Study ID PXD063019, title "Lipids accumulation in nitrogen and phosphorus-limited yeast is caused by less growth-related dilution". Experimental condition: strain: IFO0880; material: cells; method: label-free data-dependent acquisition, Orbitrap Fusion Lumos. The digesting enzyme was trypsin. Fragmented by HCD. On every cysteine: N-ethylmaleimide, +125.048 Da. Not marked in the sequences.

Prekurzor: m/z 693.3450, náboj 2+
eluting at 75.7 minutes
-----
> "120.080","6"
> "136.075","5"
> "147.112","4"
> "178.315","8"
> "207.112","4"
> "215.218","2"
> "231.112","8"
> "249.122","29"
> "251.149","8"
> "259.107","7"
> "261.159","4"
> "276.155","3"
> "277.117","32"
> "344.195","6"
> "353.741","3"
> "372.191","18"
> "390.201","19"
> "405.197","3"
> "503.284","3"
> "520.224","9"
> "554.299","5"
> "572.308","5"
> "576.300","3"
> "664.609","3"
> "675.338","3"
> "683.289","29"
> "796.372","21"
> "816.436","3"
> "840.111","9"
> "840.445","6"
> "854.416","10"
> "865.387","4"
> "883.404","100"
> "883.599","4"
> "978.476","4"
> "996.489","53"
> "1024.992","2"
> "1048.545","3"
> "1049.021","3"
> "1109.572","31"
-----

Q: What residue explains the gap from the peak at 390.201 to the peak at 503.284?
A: The residue matching the gap of 113.083 is leucine or isoleucine (L/I), residue mass 113.084.

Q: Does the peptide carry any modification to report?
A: No, none to report.

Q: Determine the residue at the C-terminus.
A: K = lysine.

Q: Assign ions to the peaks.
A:
147.112 → y1 +K
276.155 → y2 +E
405.197 → y3 +E
520.224 → y4 +D
683.289 → y5 +Y
796.372 → y6 +L
883.404 → y7 +S
996.489 → y8 +L
1109.572 → y9 +L
277.117 → b2 +EF
390.201 → b3 +L
503.284 → b4 +L
865.387 → y7-H2O
978.476 → y8-H2O
259.107 → b2-H2O
372.191 → b3-H2O
572.308 → b5-H2O
249.122 → a2
261.159 → internal-FL
120.080 → imm F
136.075 → imm Y

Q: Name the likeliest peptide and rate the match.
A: EFLLSLYDEEK [near certain]

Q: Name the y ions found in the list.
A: y1, y2, y3, y4, y5, y6, y7, y8 and y9.

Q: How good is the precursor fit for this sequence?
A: Against the calculated m/z of 693.3454, the error is -0.6 ppm.

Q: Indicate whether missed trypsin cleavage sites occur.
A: No.

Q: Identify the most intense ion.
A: Ion y7 is the peak at m/z 883.404: the last 7 residues (SLYDEEK), charge 1+.